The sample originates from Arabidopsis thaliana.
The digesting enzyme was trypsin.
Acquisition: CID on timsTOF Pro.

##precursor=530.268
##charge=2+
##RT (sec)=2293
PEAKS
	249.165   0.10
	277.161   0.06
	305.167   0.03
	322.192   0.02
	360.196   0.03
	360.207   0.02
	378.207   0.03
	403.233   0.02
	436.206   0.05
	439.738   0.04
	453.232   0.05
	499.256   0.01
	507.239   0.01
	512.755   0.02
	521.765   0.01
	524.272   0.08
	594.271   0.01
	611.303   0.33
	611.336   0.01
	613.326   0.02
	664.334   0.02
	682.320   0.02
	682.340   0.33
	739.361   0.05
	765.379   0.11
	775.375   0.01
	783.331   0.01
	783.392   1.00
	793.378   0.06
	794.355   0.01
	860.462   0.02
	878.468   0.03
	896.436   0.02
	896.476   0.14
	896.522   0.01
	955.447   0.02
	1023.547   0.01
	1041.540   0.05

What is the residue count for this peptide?
Residue count: 9.

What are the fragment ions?
322.192 [y2] | 453.232 [y3] | 524.272 [y4] | 611.303 [y5] | 682.340 [y6] | 783.392 [y7] | 896.476 [y8] | 277.161 [b2] | 378.207 [b3] | 305.167 [y2-NH3] | 436.206 [y3-NH3] | 507.239 [y4-NH3] | 594.271 [y5-NH3] | 664.334 [y6-H2O] | 765.379 [y7-H2O] | 878.468 [y8-H2O] | 439.738 [y8-H2O 2+] | 360.196 [b3-H2O] | 249.165 [a2] | 521.765 [parent-NH3 2+]

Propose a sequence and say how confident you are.
1. YLTASAMFR	very high, 99%

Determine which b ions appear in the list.
b2 and b3.

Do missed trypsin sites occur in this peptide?
None.